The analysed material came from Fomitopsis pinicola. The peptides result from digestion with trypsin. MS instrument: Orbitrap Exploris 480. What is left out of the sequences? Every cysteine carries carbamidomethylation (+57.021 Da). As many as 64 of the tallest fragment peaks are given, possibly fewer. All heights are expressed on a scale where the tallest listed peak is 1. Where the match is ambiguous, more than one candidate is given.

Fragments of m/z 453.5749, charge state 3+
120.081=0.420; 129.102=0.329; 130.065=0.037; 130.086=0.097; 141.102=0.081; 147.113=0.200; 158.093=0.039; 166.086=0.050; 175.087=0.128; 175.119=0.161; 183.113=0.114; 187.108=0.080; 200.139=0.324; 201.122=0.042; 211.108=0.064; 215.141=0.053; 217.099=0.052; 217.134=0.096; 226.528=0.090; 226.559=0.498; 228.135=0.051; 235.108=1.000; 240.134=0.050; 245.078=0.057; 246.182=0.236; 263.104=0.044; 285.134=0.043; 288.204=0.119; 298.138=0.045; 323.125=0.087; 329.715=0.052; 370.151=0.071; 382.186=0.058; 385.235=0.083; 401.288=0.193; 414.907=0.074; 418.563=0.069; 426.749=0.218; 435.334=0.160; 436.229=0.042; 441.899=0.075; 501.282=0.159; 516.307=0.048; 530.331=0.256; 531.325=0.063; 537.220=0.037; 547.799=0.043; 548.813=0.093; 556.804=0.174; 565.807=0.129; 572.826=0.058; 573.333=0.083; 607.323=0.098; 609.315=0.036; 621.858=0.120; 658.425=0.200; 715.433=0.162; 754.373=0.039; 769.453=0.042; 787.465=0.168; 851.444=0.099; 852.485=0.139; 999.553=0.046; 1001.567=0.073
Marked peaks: {"147.113": "y1", "246.182": "y2", "658.425": "y6", "329.715": "y6^2+", "715.433": "y7", "852.485": "y8", "426.749": "y8^2+", "999.553": "y9", "548.813": "y10^2+", "263.104": "b2", "129.102": "y1-H2O", "130.086": "y1-NH3", "235.108": "a2", "382.186": "internal-PFH", "609.315": "internal-PFHGVA", "120.081": "Imm-F"}
Putative peptide: DFPFHGVALEVK - secure, 99%
Modifications: none | Calculated monoisotopic mass: 1357.7030 Da | Precursor mass error: -0.1 ppm | Intensity explained: 41% | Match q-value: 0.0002 | Measured neutral mass: 1357.703 Da | Order not shown by the fragments: D1-F2, V7-E10
Probable second peptide in the scan: NLEDVEKELLR (3+, m/z 453.25): y1 175.119, b2 228.135, y2 288.204, y3 401.288, y4 530.331, y6 787.465, y8 1001.567